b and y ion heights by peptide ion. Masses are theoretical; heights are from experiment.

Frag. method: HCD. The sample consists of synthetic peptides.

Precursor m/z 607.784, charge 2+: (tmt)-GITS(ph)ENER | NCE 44
```text
175.119[999] [y1];
400.276[400] [b2];
287.192[320] [b1];
418.204[280] [y3];
304.162[100] [y2];
501.323[100] [b3];
547.247[50] [y4]
```

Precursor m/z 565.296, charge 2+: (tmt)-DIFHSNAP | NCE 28
```text
507.764[999] [b7++];
472.245[509] [b6++];
415.224[90] [b5++];
371.708[70] [b4++];
605.350[60] [b3];
742.409[50] [b4];
116.071[20] [y1];
187.108[20] [y2];
829.441[20] [b5]
```

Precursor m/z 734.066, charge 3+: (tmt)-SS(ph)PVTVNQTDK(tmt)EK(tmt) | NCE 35
```text
858.998[999] [y11++];
431.792[949] [y3++];
376.276[360] [y1];
484.201[280] [b2];
760.938[260] [y9++];
317.202[200] [b1];
660.880[170] [y7++];
710.414[150] [y8++];
505.318[130] [y2];
862.576[120] [y3];
1078.651[100] [y5];
1320.752[100] [y7];
603.858[80] [y6++];
680.322[80] [b4];
489.305[60] [y4++];
539.829[60] [y5++];
810.472[60] [y10++];
977.603[60] [y4];
1206.709[40] [y6];
994.481[30] [b7]
```

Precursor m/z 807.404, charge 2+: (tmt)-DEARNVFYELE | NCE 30
```text
677.335[999] [b9++];
733.878[460] [b10++];
612.814[190] [b8++];
261.145[150] [y2];
531.282[150] [b7++];
345.197[140] [b1];
474.240[100] [b2];
148.060[80] [y1];
408.214[70] [b5++];
457.748[70] [b6++];
799.387[70] [y6];
1140.568[60] [y9];
1269.611[50] [y10];
1353.664[50] [b9];
1061.558[30] [b7];
1224.621[30] [b8];
545.277[20] [b3];
553.250[20] [y4];
701.378[20] [b4];
914.489[20] [b6];
390.187[10] [y3]
```

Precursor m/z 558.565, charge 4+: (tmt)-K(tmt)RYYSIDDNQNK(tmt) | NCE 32
```text
490.319[999] [y2];
376.276[714] [y1];
538.628[714] [b9+++];
500.613[571] [b8+++];
750.417[571] [b8++];
807.438[500] [b9++];
462.271[285] [b7+++];
581.314[285] [b10+++];
692.903[214] [b7++];
618.377[143] [y3];
635.390[143] [b6++]
```

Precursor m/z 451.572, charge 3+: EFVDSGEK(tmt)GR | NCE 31
```text
489.264[999] [y7++];
431.751[609] [y6++];
538.799[500] [y8++];
388.235[140] [y5++];
295.203[70] [y3++];
612.333[50] [y9++];
277.118[40] [b2];
175.119[30] [y1];
359.724[20] [y4++];
232.140[10] [y2]
```